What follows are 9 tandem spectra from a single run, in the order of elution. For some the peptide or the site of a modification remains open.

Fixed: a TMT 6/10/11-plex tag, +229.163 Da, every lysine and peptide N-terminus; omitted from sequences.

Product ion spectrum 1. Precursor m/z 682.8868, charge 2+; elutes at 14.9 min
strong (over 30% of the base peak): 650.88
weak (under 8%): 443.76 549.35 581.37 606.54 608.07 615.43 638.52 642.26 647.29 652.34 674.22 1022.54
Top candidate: IGKEM[Oxidation]QNA, 90%
Precursor mass error: +4.0 ppm | Share of listed intensity explained: 2% | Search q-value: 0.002
Fragment ions:
m/z 638.52: b7++

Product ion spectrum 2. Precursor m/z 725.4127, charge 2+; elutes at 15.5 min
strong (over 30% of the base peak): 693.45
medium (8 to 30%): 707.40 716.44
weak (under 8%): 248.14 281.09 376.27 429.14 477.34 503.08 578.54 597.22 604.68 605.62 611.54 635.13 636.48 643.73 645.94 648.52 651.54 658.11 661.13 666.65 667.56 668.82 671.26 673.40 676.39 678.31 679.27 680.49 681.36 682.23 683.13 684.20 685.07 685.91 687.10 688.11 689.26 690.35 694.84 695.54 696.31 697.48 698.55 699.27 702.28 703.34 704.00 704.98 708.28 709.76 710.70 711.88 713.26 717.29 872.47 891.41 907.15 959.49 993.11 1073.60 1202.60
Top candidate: M[Oxidation]NSPGLQTK, 90%
Precursor mass error: +3.1 ppm | Share of listed intensity explained: 4% | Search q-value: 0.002
Fragment ions:
m/z 716.44: parent-H2O++
m/z 872.47: y6

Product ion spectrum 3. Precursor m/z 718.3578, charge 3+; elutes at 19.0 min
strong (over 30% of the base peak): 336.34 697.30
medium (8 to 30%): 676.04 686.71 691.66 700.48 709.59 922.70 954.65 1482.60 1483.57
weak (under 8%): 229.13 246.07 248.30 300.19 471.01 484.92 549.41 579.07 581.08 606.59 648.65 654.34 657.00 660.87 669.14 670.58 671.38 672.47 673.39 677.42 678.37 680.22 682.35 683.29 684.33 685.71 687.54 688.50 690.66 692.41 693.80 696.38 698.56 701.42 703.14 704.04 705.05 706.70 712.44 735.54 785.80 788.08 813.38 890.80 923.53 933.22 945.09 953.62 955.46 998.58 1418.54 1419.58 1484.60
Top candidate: ARVDPTVENEETFM[Oxidation]NR, 99%
Precursor mass error: +4.4 ppm | Share of listed intensity explained: 27% | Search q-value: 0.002
Fragment ions:
m/z 229.13: b2++
m/z 336.34: b4++
m/z 484.92: b7++
m/z 549.41: b8++
m/z 606.59: b9++
m/z 654.34: b4-NH3
m/z 671.38: b4
m/z 672.47: b4 isotope
m/z 684.33: y5
m/z 712.44: parent-H2O+++
m/z 735.54: b11++
m/z 785.80: b12++
m/z 813.38: y6
m/z 1482.60: y12
m/z 1483.57: y12 isotope

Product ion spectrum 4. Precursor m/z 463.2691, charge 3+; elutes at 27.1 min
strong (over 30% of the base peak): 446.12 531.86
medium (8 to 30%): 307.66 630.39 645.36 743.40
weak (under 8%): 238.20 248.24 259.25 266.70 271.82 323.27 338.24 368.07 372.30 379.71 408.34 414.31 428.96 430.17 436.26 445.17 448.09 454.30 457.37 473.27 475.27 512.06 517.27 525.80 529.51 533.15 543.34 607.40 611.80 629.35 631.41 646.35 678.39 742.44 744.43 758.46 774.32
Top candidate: TDAILLGHYR, 99%
Precursor mass error: +2.3 ppm | Share of listed intensity explained: 40% | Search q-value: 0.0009
Fragment ions:
m/z 238.20: y3++
m/z 323.27: y5++
m/z 338.24: y2
m/z 372.30: b5++
m/z 379.71: y6++
m/z 446.12: b2
m/z 475.27: y3
m/z 517.27: b3
m/z 630.39: b4
m/z 631.41: b4 isotope
m/z 645.36: y5
m/z 646.35: y5 isotope
m/z 743.40: b5
m/z 744.43: b5 isotope
m/z 758.46: y6

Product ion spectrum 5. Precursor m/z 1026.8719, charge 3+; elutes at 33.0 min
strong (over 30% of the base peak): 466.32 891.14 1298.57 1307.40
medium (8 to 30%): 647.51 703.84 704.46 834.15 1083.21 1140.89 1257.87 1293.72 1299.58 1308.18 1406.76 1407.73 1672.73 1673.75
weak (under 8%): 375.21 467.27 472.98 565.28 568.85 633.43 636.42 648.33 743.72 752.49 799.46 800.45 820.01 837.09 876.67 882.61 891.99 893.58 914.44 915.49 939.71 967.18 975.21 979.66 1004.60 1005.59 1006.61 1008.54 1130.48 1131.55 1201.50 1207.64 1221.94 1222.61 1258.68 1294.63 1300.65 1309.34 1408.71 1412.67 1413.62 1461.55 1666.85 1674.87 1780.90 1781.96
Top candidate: VKEEGYELPYNPATDDYAVPPPR, 99%
Precursor mass error: +6.1 ppm | Share of listed intensity explained: 80% | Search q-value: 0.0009
Fragment ions:
m/z 466.32: y4
m/z 467.27: y4 isotope
m/z 472.98: b4++
m/z 565.28: y5
m/z 636.42: y6
m/z 647.51: b7++
m/z 703.84: b8++
m/z 752.49: b9++
m/z 799.46: y7
m/z 800.45: y7 isotope
m/z 834.15: b10++
m/z 837.09: y15++
m/z 891.14: b11++
m/z 893.58: y16++
m/z 914.44: y8
m/z 939.71: b12++
m/z 975.21: b13++
m/z 1083.21: b15++
m/z 1130.48: y10
m/z 1140.89: b16++
m/z 1201.50: y11
m/z 1257.87: b18++
m/z 1293.72: b7
m/z 1294.63: b7 isotope
m/z 1298.57: y12
m/z 1299.58: y12 isotope
m/z 1307.40: b19++
m/z 1406.76: b8
m/z 1407.73: b8 isotope
m/z 1412.67: y13
m/z 1413.62: y13 isotope
m/z 1666.85: b10
m/z 1672.73: y15
m/z 1673.75: y15 isotope
m/z 1780.90: b11
m/z 1781.96: b11 isotope

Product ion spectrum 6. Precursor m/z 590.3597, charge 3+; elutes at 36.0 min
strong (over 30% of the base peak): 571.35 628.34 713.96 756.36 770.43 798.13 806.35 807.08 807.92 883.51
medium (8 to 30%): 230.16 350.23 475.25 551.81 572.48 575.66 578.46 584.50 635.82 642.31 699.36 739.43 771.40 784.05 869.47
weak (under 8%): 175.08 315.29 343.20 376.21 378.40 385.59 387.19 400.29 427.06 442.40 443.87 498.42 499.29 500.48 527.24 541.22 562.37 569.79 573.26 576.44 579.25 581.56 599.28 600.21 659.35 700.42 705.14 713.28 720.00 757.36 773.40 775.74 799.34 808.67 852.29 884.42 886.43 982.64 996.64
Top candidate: LGVEAALINTNLRR, 99%
Precursor mass error: +2.9 ppm | Share of listed intensity explained: 57% | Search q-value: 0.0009
Fragment ions:
m/z 175.08: y1
m/z 315.29: a1
m/z 343.20: b1
m/z 350.23: b5++
m/z 400.29: b2
m/z 442.40: b7++
m/z 443.87: y7++
m/z 499.29: b3
m/z 571.35: y10++
m/z 584.50: parent-H2O+++
m/z 628.34: b4
m/z 635.82: y11++
m/z 642.31: y5-NH3
m/z 659.35: y5
m/z 699.36: b5
m/z 700.42: b5 isotope
m/z 713.96: y13++
m/z 720.00: b12++
m/z 756.36: y6-NH3
m/z 757.36: y6-NH3 isotope
m/z 770.43: b6
m/z 771.40: b6 isotope
m/z 773.40: y6
m/z 798.13: b13++
m/z 869.47: y7-NH3
m/z 883.51: b7
m/z 884.42: b7 isotope
m/z 886.43: y7
m/z 996.64: b8

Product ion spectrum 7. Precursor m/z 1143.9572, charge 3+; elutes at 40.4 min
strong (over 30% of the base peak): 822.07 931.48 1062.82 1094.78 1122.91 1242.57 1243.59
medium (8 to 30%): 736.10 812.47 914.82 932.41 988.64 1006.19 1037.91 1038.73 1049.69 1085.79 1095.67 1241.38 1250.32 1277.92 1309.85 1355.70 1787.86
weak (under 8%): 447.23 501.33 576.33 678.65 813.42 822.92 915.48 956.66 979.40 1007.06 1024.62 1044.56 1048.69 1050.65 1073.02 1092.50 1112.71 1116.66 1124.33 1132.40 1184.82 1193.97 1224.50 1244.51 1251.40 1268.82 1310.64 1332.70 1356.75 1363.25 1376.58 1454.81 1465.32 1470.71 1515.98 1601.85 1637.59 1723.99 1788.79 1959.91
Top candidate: VATPVDWKDGDSVM[Oxidation]VLPTIPEEEAK, 99%
Precursor mass error: +4.1 ppm | Share of listed intensity explained: 62% | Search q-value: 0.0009
Fragment ions:
m/z 447.23: y2
m/z 501.33: b3
m/z 576.33: y3
m/z 736.10: b9++
m/z 812.47: b6
m/z 813.42: b6 isotope
m/z 822.07: b11++
m/z 914.82: b13++
m/z 931.48: y6
m/z 932.41: y6 isotope
m/z 979.40: b14-H2O++
m/z 988.64: b14++
m/z 1037.91: y17++ or b15++
m/z 1044.56: y7
m/z 1085.79: b16-H2O++
m/z 1094.78: b16++
m/z 1224.50: y9-H2O
m/z 1241.38: b19-H2O++
m/z 1242.57: y9
m/z 1243.59: y9 isotope
m/z 1250.32: b19++
m/z 1309.85: y19++
m/z 1355.70: y10 or b8
m/z 1363.25: b21++
m/z 1454.81: y11
m/z 1465.32: y22++
m/z 1470.71: b9
m/z 1515.98: y23++
m/z 1601.85: y12
m/z 1787.86: y14
m/z 1788.79: y14 isotope
m/z 1959.91: y16

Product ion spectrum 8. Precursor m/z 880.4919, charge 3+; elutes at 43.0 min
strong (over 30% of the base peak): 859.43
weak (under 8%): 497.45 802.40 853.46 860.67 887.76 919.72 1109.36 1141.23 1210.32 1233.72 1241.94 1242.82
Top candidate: EGTIGDM[Oxidation]AILGITESFQVKR, 60%
Fragment ions:
m/z 802.40: b6

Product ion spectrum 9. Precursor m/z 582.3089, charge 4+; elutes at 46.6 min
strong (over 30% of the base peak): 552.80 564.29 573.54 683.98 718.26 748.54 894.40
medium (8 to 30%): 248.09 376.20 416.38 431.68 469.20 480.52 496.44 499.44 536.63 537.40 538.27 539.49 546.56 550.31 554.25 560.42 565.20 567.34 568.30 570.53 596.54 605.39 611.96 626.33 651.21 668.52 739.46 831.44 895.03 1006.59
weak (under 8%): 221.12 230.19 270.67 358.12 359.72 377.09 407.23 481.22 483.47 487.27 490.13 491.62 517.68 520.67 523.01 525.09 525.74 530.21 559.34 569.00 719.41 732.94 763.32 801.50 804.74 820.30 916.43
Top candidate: M[Oxidation]LDLLEDFLEHEGYK, 99%
Precursor mass error: +4.1 ppm | Share of listed intensity explained: 48% | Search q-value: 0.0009
Fragment ions:
m/z 376.20: y1
m/z 490.13: b2
m/z 496.44: y6++
m/z 499.44: y10+++
m/z 538.27: b7++
m/z 552.80: y7++
m/z 596.54: y3
m/z 605.39: b3
m/z 611.96: b8++
m/z 626.33: y8++
m/z 668.52: b9++
m/z 683.98: y9++
m/z 718.26: b4
m/z 719.41: b4 isotope
m/z 732.94: b10++
m/z 739.46: y10-H2O++
m/z 748.54: y10++
m/z 801.50: b11++
m/z 831.44: b5
m/z 894.40: b13++

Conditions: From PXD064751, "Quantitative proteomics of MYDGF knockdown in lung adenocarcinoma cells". Organism of origin: Homo sapiens. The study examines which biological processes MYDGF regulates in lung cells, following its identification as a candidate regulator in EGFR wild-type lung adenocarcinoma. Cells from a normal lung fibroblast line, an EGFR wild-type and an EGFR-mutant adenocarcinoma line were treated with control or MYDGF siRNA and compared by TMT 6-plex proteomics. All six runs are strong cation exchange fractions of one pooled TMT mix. Protein in TEABC, TCEP reduction, MMTS alkylation, trypsin digestion, TMT 6-plex labelling and pooling; SCX fractionation then nano reversed-phase C18 LC-MS/MS on an Orbitrap Fusion Lumos. Protein digestion was performed with trypsin. The measurements used Orbitrap Fusion Lumos as the mass spectrometer and CID for fragmentation. The fragment scans are low resolution (about ±0.5 m/z).